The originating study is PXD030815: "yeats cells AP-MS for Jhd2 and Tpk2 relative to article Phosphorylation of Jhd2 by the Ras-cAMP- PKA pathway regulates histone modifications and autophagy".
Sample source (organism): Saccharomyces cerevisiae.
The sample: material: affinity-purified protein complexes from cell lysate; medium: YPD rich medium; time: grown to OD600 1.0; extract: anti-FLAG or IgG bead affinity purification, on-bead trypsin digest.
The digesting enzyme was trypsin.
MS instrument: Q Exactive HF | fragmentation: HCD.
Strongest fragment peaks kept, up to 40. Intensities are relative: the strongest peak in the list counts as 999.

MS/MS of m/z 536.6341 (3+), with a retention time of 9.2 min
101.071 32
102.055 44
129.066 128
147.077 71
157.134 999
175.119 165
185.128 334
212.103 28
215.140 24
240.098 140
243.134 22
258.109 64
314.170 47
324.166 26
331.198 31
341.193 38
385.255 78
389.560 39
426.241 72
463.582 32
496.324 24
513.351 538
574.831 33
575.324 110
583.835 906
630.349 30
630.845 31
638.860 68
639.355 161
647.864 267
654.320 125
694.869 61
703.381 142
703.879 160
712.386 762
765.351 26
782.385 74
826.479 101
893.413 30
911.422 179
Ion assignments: Imm-Q (101.071) | Imm-E (102.055) | a2 (157.134) | y1 (175.119) | b2 (185.128) | internal IE-CO (215.140) | internal EQ-H2O (240.098) | internal IE (243.134) | internal EQ (258.109) | b3 (314.170) | internal PSR (341.193) | y3 (385.255) | y4-NH3 (496.324) | y4 (513.351) | y10-H2O²⁺ (574.831) | y10-NH3²⁺ (575.324) | y10²⁺ (583.835) | y11-H2O²⁺ (638.860) | y11-NH3²⁺ (639.355) | y11²⁺ (647.864) | internal PSRPTD (654.320) | y12-H2O²⁺ (703.381) | y12-NH3²⁺ (703.879) | y12²⁺ (712.386) | y7 (826.479)
Candidate sequences:
- AIEQPSRPTDKPLR, very high, 99%
Modified residues: none; Calculated monoisotopic mass: 1606.8791 Da; Mass error: +0.8 ppm; Explained intensity: 86%; Cleavages seen: 7 of 13; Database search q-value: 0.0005; Source protein: Elongation factor 1-alpha (TEF1, P02994); Location: 232-245; Observed mass: 1606.880 Da; Peptide ends: one end was not made by the enzyme; Order not shown by the fragments: A1-I2, P5-R7, P8-D10, P12-L13